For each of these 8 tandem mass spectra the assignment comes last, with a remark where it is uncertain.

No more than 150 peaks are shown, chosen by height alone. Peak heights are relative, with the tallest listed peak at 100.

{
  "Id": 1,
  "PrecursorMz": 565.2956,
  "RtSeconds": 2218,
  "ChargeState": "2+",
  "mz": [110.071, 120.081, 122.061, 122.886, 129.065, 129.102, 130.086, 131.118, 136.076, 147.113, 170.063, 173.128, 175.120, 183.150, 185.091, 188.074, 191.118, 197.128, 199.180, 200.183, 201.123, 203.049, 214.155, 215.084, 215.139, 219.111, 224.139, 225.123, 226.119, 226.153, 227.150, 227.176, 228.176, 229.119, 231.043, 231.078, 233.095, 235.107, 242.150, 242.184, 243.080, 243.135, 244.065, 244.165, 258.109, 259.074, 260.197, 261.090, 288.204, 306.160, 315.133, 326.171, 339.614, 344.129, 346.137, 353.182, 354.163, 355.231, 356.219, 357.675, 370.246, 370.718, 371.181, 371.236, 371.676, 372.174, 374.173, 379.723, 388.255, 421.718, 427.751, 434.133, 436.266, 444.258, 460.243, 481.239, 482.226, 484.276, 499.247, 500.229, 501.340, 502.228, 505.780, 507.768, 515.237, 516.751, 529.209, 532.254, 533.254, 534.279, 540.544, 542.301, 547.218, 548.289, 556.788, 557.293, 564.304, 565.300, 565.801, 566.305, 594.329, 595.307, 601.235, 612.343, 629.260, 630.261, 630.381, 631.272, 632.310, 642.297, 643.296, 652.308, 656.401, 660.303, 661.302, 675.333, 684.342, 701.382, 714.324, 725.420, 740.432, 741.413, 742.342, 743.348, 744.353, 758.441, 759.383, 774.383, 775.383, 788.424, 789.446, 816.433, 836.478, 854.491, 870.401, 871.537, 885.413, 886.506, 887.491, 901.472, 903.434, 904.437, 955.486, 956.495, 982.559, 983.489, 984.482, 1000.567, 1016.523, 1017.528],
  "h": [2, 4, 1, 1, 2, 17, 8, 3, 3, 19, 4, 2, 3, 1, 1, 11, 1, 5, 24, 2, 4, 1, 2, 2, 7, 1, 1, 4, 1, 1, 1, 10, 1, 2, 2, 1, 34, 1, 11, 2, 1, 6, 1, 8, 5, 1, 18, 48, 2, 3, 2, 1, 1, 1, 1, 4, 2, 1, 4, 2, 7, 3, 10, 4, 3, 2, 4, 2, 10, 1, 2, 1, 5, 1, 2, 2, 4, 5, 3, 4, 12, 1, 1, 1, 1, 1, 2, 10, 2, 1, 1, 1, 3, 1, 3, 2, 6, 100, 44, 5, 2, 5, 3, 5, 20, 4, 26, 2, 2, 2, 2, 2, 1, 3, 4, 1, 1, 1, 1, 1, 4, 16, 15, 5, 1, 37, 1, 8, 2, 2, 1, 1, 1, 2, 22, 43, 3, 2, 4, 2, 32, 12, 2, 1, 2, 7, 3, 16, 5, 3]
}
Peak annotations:
- prec++, 565.30
- prec++ M+1, 565.80
- y7, 758.44
- y6, 630.38
- b8, 870.40
- b5, 629.26
- y1, 147.11
- y2, 260.20
- y1-H2O, 129.10
- y7-NH3, 741.41
- b6, 742.34
- y5, 501.34
- int LAG, 242.15
- y4, 388.26
- y1-NH3, 130.09
- b9, 983.49
- y4-H2O, 370.25
- prec++ M+2, 566.31
- b6 M+1, 743.35
- y4-NH3, 371.24
- b5 M+1, 630.26
- y7-H2O, 740.43
- y7-H2O++, 370.72
- prec-NH3++, 556.79
- prec-NH3++ M+1, 557.29
- a9, 955.49
- y7++, 379.72
- y2-H2O, 242.18
- a9 M+1, 956.50
- b6 M+2, 744.35
- int LAGL, 355.23
Candidate: QQDQELAGLK (95%)
Modified residues: none; Formula: C47H80N14O18; Theoretical neutral mass: 1128.5775 Da; Specificity: one end was not made by the enzyme; Residues whose order the peaks leave open: Q1-D3, A7-G8

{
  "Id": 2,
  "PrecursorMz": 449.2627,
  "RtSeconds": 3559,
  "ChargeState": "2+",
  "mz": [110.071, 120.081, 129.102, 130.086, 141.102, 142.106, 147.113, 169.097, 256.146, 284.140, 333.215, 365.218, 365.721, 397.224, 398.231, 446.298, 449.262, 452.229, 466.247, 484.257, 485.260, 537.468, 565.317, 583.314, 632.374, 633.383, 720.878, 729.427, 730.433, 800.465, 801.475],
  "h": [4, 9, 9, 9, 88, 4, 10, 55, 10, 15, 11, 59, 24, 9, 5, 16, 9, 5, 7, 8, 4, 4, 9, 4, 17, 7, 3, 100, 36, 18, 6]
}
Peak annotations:
- y6, 729.43
- a2, 141.10
- y6++, 365.22
- b2, 169.10
- y6 M+1, 730.43
- y6++ M+1, 365.72
- y7, 800.47
- y5, 632.37
- y4, 446.30
- int PW, 284.14
- y3, 333.22
- y1, 147.11
- int PW-CO, 256.15
- b5, 565.32
- int PWL, 397.22
- y1-H2O, 129.10
- prec++, 449.26
- y1-NH3, 130.09
- int PWLS, 484.26
- y7 M+1, 801.48
- b4, 452.23
- int PWL M+1, 398.23
- int PWLS M+1, 485.26
- a2 M+1, 142.11
Candidate: PAPWLSVK (99%)
Modified residues: none; Formula: C44H68N10O10; Theoretical neutral mass: 896.5120 Da; Specificity: one end was not made by the enzyme; Residues whose order the peaks leave open: S6-V7

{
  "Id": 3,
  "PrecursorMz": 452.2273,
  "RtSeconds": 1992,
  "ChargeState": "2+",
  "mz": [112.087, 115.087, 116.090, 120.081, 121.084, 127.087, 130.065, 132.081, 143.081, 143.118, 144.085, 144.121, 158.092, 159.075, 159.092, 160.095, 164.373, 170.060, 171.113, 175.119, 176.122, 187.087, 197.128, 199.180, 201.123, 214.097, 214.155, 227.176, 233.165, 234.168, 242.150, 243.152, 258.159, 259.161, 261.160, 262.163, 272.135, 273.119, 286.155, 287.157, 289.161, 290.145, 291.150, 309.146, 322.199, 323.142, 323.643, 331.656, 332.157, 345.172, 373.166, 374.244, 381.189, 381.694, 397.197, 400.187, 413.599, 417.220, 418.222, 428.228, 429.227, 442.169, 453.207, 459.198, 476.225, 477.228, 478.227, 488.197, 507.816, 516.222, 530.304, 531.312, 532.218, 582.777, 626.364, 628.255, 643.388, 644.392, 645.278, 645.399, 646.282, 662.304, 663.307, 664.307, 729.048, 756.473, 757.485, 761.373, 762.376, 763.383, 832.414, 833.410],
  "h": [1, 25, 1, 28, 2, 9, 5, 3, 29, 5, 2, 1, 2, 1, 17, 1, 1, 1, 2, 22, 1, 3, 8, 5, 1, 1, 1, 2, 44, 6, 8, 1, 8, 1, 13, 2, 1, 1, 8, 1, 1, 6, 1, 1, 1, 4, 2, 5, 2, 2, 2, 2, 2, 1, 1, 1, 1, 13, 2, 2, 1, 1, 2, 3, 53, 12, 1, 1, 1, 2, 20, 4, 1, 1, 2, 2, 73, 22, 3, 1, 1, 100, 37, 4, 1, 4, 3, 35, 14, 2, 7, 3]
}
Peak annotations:
- y4, 662.30
- y3, 476.23
- y4 M+1, 663.31
- y5, 761.37
- b2, 143.08
- a2, 115.09
- y1, 175.12
- immonium W, 159.09
- y5 M+1, 762.38
- y3 M+1, 477.23
- int VW-CO, 258.16
- int VW, 286.16
- b3, 242.15
- y6, 832.41
- y2, 290.15
- y4++, 331.66
- int AV-CO, 143.12
- y4-NH3++, 323.14
- y4 M+2, 664.31
- y6 M+1, 833.41
- y4-NH3, 645.28
- y3-NH3, 459.20
- y5++, 381.19
- b2 M+1, 144.09
- int AV, 171.11
- y5 M+2, 763.38
- y1-NH3, 158.09
- int WW-CO, 345.17
- y4-NH3++ M+1, 323.64
- b4, 428.23
- int WW, 373.17
- y4++ M+1, 332.16
- int VW M+1, 287.16
- immonium W M+1, 160.10
- y5++ M+1, 381.69
- y1 M+1, 176.12
- b3 M+1, 243.15
- y3 M+2, 478.23
- y4-NH3 M+1, 646.28
- y2-NH3, 273.12
- int VW-CO M+1, 259.16
- a2 M+1, 116.09
- y2-H2O, 272.14
- immonium R-NH3, 112.09
- a3, 214.16
- b4 M+1, 429.23
- y2 M+1, 291.15
- int AV-CO M+1, 144.12
Candidate: AAVWWDR (99%)
Modified residues: none; Formula: C43H58N12O10; Theoretical neutral mass: 902.4399 Da; Specificity: one end was not made by the enzyme; Residues whose order the peaks leave open: none

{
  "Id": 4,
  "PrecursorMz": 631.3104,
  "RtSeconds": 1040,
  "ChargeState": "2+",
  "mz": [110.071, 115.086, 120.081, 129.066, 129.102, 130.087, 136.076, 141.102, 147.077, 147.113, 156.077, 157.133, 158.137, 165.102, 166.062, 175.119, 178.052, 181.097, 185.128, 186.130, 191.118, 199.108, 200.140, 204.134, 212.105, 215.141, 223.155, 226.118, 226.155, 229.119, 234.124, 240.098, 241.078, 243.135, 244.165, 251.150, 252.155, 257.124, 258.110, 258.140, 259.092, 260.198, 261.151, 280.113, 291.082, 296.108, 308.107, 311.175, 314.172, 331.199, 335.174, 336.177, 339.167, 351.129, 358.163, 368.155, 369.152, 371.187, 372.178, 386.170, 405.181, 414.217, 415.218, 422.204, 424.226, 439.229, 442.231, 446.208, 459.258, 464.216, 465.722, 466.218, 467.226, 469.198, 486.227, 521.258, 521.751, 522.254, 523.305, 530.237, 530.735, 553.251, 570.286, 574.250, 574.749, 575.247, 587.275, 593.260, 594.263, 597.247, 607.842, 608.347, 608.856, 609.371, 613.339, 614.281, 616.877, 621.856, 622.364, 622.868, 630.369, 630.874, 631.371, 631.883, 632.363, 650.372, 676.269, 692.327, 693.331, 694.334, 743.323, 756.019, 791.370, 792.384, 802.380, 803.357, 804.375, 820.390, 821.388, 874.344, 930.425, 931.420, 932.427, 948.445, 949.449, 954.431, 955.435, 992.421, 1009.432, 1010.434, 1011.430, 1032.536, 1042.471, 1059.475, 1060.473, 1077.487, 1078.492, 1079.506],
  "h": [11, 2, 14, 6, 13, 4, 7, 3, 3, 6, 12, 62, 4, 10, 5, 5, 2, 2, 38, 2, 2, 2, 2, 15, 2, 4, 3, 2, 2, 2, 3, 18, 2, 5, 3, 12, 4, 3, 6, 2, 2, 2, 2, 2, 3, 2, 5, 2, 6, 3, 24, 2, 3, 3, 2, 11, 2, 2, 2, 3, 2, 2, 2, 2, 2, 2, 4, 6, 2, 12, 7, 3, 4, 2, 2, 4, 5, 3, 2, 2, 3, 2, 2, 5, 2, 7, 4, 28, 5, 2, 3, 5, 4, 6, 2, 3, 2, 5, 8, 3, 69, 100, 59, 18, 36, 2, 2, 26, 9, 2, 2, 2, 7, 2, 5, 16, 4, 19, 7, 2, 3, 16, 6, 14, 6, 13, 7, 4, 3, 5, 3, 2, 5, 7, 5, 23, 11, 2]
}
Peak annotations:
- a2, 157.13
- b2, 185.13
- y4, 593.26
- y5, 692.33
- y2, 335.17
- y8, 1077.49
- y6, 820.39
- int EQ-H2O, 240.10
- y7-NH3, 931.42
- y6-NH3, 803.36
- y7, 948.45
- y1-H2O, 129.10
- y3, 464.22
- int EQQ-H2O, 368.16
- y8 M+1, 1078.49
- y5 M+1, 693.33
- y4-H2O, 575.25
- y6 M+1, 821.39
- y8-H2O, 1059.48
- y7-H2O++, 465.72
- y7 M+1, 949.45
- y3-H2O, 446.21
- b3, 314.17
- int EQ, 258.11
- y1, 147.11
- y7-NH3 M+1, 932.43
- y6-H2O, 802.38
- y4 M+1, 594.26
- int LE, 243.14
- y8-H2O M+1, 1060.47
- y1-NH3, 130.09
- b4, 442.23
- a2 M+1, 158.14
- y9-NH3++, 587.28
- int LE-CO, 215.14
- int QQ, 257.12
- y7-H2O, 930.43
- y7-NH3++, 466.22
- y8-NH3++, 530.74
- int EQQ, 386.17
- b5, 570.29
- b2 M+1, 186.13
- int VE, 229.12
- y8-H2O++, 530.24
- y5 M+2, 694.33
- int VEE, 358.16
- y2 M+1, 336.18
- int EE, 259.09
Candidate: ALEQQVEEM(+57.02)K (70%)

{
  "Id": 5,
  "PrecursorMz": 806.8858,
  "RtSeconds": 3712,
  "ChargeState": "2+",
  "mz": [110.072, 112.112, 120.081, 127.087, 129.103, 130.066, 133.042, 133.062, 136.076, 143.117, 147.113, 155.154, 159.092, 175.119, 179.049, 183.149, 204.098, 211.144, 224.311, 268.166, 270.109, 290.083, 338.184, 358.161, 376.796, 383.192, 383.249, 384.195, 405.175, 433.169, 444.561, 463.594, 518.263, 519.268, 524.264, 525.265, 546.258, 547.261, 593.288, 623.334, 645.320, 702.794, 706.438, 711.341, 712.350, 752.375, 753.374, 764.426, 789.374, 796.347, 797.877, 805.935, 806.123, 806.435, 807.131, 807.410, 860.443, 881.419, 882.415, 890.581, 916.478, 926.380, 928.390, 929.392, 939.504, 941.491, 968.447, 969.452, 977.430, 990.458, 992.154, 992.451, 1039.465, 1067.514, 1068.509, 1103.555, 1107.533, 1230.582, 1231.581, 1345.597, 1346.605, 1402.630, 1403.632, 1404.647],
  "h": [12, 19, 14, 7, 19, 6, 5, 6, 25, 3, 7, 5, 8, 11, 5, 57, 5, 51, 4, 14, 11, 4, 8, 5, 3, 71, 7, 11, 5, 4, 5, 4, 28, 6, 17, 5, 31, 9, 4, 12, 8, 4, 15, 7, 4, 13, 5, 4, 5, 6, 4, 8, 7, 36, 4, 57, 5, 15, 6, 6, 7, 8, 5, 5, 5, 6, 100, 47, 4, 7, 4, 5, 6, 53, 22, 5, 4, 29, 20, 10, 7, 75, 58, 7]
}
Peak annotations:
- y7, 968.45
- y11, 1402.63
- b4, 383.19
- y11 M+1, 1403.63
- a2, 183.15
- y8, 1067.51
- b2, 211.14
- y7 M+1, 969.45
- b5, 546.26
- y9, 1230.58
- a5, 518.26
- immonium Y, 136.08
- y8 M+1, 1068.51
- y9 M+1, 1231.58
- a1, 112.11
- y3, 524.26
- y6, 881.42
- b3, 268.17
- y5, 752.38
- y4, 623.33
- y1, 175.12
- b4 M+1, 384.20
- y10, 1345.60
- b5 M+1, 547.26
- b6, 645.32
- y2, 338.18
- immonium W, 159.09
- y11 M+2, 1404.65
- b9, 990.46
- y10 M+1, 1346.61
- y6 M+1, 882.42
- a5 M+1, 519.27
- int EEV, 358.16
- y3 M+1, 525.27
- y5 M+1, 753.37
- prec-H2O++, 797.88
Candidate: (+26.02)-IAGDYVSEEVWYR (85%)
Modified residues: an acetaldehyde adduct on the N-terminus; Theoretical neutral mass: 1611.7569 Da; Residues whose order the peaks leave open: I1-A2

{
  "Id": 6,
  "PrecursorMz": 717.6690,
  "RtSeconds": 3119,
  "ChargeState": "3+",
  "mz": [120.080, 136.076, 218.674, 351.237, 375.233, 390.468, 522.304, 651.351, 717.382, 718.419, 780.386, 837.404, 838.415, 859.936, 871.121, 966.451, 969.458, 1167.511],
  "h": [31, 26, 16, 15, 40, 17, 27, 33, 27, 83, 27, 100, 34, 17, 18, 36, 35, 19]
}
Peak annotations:
- y7, 837.40
- y3, 375.23
- y8, 966.45
- b8, 969.46
- y5, 651.35
- immonium F, 120.08
- y4, 522.30
- y6, 780.39
- b10-H2O, 1167.51
Candidate: FIHLLDDDESEGEEFTVR (90%)
Modified residues: none; Formula: C94H139N23O35; Theoretical neutral mass: 2149.9804 Da; Specificity: one end was not made by the enzyme; Residues whose order the peaks leave open: F1-D8, E9-S10, T16-R18

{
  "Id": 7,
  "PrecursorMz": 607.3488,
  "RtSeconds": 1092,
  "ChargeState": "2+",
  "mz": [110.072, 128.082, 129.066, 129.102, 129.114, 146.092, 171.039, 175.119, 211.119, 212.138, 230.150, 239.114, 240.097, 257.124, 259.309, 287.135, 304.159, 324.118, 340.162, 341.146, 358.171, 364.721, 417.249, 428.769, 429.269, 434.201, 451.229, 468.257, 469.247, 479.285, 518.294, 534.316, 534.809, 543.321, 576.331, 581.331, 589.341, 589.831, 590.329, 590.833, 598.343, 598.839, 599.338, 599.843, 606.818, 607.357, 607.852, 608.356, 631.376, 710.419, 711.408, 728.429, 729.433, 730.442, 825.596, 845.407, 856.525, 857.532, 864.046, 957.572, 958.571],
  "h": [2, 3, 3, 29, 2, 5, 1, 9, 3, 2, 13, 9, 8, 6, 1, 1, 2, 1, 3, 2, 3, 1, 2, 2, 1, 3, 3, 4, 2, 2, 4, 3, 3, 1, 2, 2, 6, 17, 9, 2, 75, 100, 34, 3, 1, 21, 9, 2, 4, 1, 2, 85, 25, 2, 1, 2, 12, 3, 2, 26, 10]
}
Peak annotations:
- prec-NH3++, 598.84
- y6, 728.43
- prec-H2O++, 598.34
- prec-NH3++ M+1, 599.34
- y8, 957.57
- y6 M+1, 729.43
- int TK, 230.15
- y7, 856.53
- y8 M+1, 958.57
- b2-H2O, 239.11
- y1, 175.12
- b2-NH3, 240.10
- b2, 257.12
- y4, 518.29
- b4-H2O, 468.26
- y5, 631.38
- b3-H2O, 340.16
- y9-NH3++, 534.81
- prec-NH3++ M+2, 599.84
- y7 M+1, 857.53
- y9-H2O++, 534.32
- b3, 358.17
- b3-NH3, 341.15
- b4-NH3, 469.25
- immonium R, 129.11
- y3, 417.25
- y8++, 479.29
- y6 M+2, 730.44
- y2, 304.16
- y7++, 428.77
- y6-NH3, 711.41
- int TK-H2O, 212.14
- y6-H2O, 710.42
- y9++, 543.32
- y2-NH3, 287.14
- y6++, 364.72
- y7++ M+1, 429.27
Candidate: QQTKPLTLER (99%)
Modified residues: none; Formula: C52H92N16O17; Theoretical neutral mass: 1212.6826 Da; Specificity: one end was not made by the enzyme; Residues whose order the peaks leave open: none

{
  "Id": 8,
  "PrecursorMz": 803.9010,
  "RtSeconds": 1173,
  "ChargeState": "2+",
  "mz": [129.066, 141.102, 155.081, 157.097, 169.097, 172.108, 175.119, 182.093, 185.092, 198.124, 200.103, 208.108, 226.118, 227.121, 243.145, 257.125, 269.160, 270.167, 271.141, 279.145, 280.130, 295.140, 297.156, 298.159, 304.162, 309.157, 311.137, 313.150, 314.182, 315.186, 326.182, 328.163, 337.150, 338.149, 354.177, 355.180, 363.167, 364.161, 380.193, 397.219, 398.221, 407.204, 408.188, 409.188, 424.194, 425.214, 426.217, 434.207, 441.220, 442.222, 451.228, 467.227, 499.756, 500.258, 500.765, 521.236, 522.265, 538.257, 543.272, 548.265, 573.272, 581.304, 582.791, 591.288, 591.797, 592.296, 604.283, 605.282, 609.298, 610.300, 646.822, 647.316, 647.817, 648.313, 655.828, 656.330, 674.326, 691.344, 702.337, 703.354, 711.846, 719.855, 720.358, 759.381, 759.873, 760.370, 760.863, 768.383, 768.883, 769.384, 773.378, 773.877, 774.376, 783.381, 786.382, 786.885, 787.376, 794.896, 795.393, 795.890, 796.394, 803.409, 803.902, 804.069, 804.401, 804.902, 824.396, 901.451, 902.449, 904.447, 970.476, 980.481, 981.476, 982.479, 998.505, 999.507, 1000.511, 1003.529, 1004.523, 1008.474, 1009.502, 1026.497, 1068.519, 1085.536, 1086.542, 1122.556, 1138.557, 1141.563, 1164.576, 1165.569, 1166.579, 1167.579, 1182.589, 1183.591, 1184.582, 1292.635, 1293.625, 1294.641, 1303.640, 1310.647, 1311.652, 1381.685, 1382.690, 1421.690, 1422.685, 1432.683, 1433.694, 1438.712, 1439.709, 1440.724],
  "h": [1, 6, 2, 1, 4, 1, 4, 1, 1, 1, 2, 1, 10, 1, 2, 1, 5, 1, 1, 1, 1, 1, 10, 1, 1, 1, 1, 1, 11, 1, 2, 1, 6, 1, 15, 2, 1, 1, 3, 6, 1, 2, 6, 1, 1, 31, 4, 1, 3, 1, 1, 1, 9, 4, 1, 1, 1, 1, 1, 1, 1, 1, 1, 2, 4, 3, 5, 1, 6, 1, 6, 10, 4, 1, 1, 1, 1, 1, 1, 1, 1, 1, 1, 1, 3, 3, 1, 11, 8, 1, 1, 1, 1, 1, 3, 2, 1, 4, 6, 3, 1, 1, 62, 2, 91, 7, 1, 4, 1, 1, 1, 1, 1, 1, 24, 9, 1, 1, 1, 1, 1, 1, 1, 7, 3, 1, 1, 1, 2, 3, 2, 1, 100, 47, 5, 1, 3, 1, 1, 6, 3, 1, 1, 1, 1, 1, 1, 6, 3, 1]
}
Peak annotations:
- y10, 1182.59
- prec++ M+1, 804.40
- prec++, 803.90
- y10 M+1, 1183.59
- b5, 425.21
- y8, 998.51
- int PGAQ, 354.18
- y14++, 768.38
- y11-NH3++, 647.32
- b4, 297.16
- b3, 226.12
- y8++, 499.76
- y8 M+1, 999.51
- y14++ M+1, 768.88
- y9, 1085.54
- prec++ M+2, 804.90
- y11-H2O++, 646.82
- prec-NH3++, 795.39
- a5, 397.22
- b5-NH3, 408.19
- y13, 1438.71
- b7, 609.30
- y11, 1310.65
- a2, 141.10
- a4, 269.16
- y4, 604.28
- y10++, 591.80
- b5 M+1, 426.22
- b2, 169.10
- y1, 175.12
- prec-H2O++, 794.90
- y7, 901.45
- y8++ M+1, 500.26
- y11-NH3++ M+1, 647.82
- prec-NH3++ M+1, 795.89
- y9 M+1, 1086.54
- y13 M+1, 1439.71
- y3, 441.22
- y11 M+1, 1311.65
- y11-NH3, 1293.63
- y10-NH3, 1165.57
- b9-NH3, 786.38
- y14-NH3++, 759.87
- y14-NH3++ M+1, 760.37
- y10++ M+1, 592.30
- b7-H2O, 591.29
- y10-NH3 M+1, 1166.58
- int PG, 155.08
- b5-H2O, 407.20
- y10-H2O, 1164.58
- int PGAQ M+1, 355.18
- int AQ, 200.10
- y13++, 719.86
- y5, 703.35
- b6, 522.27
- y8-NH3, 981.48
- y7 M+1, 902.45
- y2, 304.16
- int GAQ, 257.13
- b7 M+1, 610.30
- y11++, 655.83
- b3-H2O, 208.11
- y4 M+1, 605.28
- y12, 1381.69
- int GA, 129.07
- b11, 1003.53
- y13++ M+1, 720.36
- b14, 1432.68
- int AQ-CO, 172.11
- y14++ M+2, 769.38
- b4 M+1, 298.16
- a5 M+1, 398.22
- b14 M+1, 1433.69
- y10-H2O++, 582.79
- y11-H2O, 1292.64
- a3, 198.12
- y11++ M+1, 656.33
- b5-NH3 M+1, 409.19
- y9++, 543.27
- y8 M+2, 1000.51
- b3 M+1, 227.12
- y8-NH3 M+1, 982.48
- y7++, 451.23
- b13, 1303.64
- y13-NH3, 1421.69
- a7, 581.30
- y12 M+1, 1382.69
- int PS, 185.09
- prec-NH3++ M+2, 796.39
- y13-NH3 M+1, 1422.69
- int QPS, 313.15
- y3 M+1, 442.22
- y14-H2O++, 759.38
- y3-NH3, 424.19
- int PS-CO, 157.10
- y10-NH3 M+2, 1167.58
- y13 M+2, 1440.72
- b10, 904.45
- b4-H2O, 279.15
- int QPS-H2O, 295.14
- y9-NH3, 1068.52
- y12++, 691.34
- y11-NH3++ M+2, 648.31
Candidate: APGAQPSPPTVYHER (99%)
Modified residues: none; Formula: C71H107N21O22; Theoretical neutral mass: 1605.7900 Da; Specificity: one end was not made by the enzyme; Residues whose order the peaks leave open: P9-T10

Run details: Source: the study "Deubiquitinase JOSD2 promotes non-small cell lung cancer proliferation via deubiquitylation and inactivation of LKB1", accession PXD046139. The specimen is from Homo sapiens. The study asks how the deubiquitinase JOSD2 promotes non-small cell lung cancer growth, and it identifies LKB1 as a substrate whose kinase activity JOSD2 suppresses. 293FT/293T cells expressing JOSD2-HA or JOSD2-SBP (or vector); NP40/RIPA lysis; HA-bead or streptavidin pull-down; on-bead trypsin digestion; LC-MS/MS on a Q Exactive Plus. Conditions of this sample: material: cell lysate affinity pull-down. Cleavage enzyme: trypsin. Peptides were fragmented with HCD and the spectra were recorded on Q Exactive Plus.